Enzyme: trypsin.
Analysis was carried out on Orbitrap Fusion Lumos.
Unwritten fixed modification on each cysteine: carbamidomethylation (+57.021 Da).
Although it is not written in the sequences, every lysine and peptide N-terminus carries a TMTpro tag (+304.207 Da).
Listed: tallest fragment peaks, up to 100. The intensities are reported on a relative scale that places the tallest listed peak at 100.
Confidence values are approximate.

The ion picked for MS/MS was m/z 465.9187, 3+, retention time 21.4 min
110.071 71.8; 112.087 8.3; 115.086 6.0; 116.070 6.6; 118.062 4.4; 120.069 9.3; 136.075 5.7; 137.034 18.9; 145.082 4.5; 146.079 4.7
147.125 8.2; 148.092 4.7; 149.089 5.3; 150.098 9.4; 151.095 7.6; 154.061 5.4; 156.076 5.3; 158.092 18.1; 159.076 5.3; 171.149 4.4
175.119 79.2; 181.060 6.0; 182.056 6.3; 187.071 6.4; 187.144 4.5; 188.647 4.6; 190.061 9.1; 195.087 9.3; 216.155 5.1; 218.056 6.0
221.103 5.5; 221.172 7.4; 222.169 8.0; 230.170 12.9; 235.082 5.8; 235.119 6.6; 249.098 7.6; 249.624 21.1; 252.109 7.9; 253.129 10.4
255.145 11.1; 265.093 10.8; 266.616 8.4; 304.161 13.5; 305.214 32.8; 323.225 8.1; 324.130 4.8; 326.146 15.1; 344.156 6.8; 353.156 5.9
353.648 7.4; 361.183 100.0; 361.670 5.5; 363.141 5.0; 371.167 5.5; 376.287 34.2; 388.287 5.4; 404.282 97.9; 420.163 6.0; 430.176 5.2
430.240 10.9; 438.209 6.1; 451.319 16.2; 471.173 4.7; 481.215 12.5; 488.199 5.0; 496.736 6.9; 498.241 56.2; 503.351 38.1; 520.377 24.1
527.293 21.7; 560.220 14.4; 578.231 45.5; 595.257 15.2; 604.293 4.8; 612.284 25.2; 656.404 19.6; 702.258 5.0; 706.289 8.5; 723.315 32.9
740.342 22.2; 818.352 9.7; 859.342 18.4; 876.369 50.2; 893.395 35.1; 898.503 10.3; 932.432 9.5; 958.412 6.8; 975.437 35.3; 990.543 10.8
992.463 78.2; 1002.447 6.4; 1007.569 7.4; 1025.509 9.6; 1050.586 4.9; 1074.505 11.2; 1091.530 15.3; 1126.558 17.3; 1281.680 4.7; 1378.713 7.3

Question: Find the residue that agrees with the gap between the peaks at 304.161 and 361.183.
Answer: The residue matching the gap of 57.022 is glycine (G), residue mass 57.021.

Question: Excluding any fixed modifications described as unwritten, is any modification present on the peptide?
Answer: Yes. To be listed: oxidation on H3.

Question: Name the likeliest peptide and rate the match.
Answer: VVH[Oxidation]QNHGER
Match confidence: good

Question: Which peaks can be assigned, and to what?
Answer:
110.071 → immonium H
112.087 → immonium R-17
158.092 → y1-17
159.076 → internal GE-28
175.119 → y1
187.071 → internal GE
195.087 → internal HG
249.624 → y4^2
252.109 → internal NH
253.129 → internal VH[Oxidation]
304.161 → y2
305.214 → cleaved tag
324.130 → internal HGE
344.156 → y3-17
361.183 → y3
361.670 → y6-18^2
376.287 → a1
404.282 → b1
481.215 → y4-17
496.736 → y8^2
498.241 → y4
503.351 → b2
595.257 → y5-17
612.284 → y5
656.404 → b3
723.315 → y6-17
740.342 → y6
876.369 → y7-17
893.395 → y7
898.503 → b5
975.437 → y8-17
992.463 → y8

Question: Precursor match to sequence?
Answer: The m/z should be 465.9186 in theory, so the error is +0.2 ppm.

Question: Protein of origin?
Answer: Unconventional myosin-Ic (Myo1c, Q9WTI7), residues 227 to 235.